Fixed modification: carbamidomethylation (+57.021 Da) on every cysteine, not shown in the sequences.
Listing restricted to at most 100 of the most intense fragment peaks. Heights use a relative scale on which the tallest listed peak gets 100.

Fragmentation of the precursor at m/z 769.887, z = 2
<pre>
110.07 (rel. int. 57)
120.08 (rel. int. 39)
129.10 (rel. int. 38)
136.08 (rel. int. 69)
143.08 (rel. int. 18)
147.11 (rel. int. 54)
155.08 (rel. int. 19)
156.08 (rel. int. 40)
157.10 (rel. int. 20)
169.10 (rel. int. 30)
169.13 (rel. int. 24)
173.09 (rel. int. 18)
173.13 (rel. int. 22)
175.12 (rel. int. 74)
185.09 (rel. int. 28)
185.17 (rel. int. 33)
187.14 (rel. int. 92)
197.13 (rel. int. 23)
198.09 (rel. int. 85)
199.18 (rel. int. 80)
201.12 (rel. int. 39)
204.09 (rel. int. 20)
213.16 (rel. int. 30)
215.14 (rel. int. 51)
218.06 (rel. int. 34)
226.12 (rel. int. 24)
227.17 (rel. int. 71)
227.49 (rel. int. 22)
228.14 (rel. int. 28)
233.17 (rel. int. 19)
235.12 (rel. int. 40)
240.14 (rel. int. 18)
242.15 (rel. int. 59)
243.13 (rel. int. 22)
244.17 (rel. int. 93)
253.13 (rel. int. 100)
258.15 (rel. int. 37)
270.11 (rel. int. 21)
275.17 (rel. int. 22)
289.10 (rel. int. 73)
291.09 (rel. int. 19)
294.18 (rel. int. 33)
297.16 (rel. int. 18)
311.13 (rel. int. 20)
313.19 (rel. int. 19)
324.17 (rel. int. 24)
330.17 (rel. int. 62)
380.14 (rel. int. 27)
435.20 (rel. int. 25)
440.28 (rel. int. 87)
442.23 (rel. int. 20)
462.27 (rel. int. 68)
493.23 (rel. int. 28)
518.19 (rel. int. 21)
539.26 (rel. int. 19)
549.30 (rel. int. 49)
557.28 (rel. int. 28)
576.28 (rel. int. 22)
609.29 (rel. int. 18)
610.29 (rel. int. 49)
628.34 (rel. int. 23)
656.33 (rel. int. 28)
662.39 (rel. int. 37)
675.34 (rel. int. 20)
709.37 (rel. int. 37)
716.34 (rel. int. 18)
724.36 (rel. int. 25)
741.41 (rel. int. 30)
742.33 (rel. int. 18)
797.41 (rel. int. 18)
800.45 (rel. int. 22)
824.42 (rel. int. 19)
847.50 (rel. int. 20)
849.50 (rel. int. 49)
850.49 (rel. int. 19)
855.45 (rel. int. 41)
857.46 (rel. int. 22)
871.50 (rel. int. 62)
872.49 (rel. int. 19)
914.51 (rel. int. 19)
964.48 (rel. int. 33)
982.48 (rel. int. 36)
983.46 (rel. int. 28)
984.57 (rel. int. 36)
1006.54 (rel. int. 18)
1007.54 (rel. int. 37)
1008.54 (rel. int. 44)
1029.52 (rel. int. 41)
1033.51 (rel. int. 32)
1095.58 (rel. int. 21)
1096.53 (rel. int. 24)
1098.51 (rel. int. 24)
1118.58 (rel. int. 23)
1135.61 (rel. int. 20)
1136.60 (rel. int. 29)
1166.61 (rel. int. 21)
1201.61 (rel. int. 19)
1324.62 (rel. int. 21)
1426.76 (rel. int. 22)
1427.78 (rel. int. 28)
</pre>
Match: TLDLNCLVASQAPH
Probability correct: 99%
Next best: none
Modifications: only the fixed ones | Calculated mass: 1537.7559 Da | Matched intensity: 24% | Cleavages seen: 10 of 13 | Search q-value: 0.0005 | Precursor neutral mass: 1537.759 Da | Cleavage: one end was not made by the enzyme | Stretches of unproven order: T1-L2, C6-L7, S10-Q11
Marked peaks: 110.07 is H immonium | 156.08 is y(1) | 187.14 is a(2) | 197.13 is b(2)-H2O | 215.14 is b(2) | 235.12 is y(2)-H2O | 240.14 is internal VAS-H2O | 253.13 is y(2) | 258.15 is internal VAS | 297.16 is internal QAP | 324.17 is y(3) | 330.17 is b(3) | 435.20 is y(4)-NH3 | 539.26 is y(5) | 557.28 is b(5) | 610.29 is y(6) | 709.37 is y(7) | 964.48 is y(9)-H2O | 982.48 is y(9) | 1096.53 is y(10) | 1324.62 is y(12)

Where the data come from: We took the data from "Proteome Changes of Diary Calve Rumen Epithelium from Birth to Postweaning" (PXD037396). Material from Bos taurus was analysed. Recorded for this sample: strain: Holstein; material: rumen epithelium. Peptides were generated by digestion with trypsin. The spectra come from Q Exactive HF, and fragmentation was by HCD.